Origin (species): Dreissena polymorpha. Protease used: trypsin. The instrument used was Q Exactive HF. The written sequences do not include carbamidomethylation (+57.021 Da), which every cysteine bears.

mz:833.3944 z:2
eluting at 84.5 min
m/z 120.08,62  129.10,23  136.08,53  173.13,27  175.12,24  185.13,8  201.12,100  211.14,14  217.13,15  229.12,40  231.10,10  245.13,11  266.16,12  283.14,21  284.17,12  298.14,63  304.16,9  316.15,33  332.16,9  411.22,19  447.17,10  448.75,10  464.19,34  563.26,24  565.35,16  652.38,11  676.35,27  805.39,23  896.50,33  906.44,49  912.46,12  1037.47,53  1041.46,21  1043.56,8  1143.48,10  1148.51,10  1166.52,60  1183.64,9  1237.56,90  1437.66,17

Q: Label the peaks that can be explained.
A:
m/z 175.12: y1 +R
m/z 304.16: y2 +E
m/z 464.19: y3 +C
m/z 563.26: y4 +V
m/z 676.35: y5 +L
m/z 805.39: y6 +E
m/z 906.44: y7 +T
m/z 1037.47: y8 +M
m/z 1166.52: y9 +E
m/z 1237.56: y10 +A
m/z 1437.66: y12 +SI
m/z 229.12: b2 +DI
m/z 316.15: b3 +S
m/z 447.17: y3-NH3
m/z 1148.51: y9-H2O
m/z 298.14: b3-H2O
m/z 411.22: b4-H2O
m/z 201.12: a2
m/z 185.13: int IA
m/z 231.10: int TE

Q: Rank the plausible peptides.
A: DISIAEMTELVCER [99%]

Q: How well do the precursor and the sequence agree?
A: Using the theoretical m/z of 833.3948, one obtains an error of -0.4 ppm.

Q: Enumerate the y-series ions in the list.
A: y1, y2, y3, y4, y5, y6, y7, y8, y9, y10 and y12.

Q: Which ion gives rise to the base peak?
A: The ion observed at m/z 201.12 is a2. It represents the first 2 residues (DI), charge 1+, minus CO.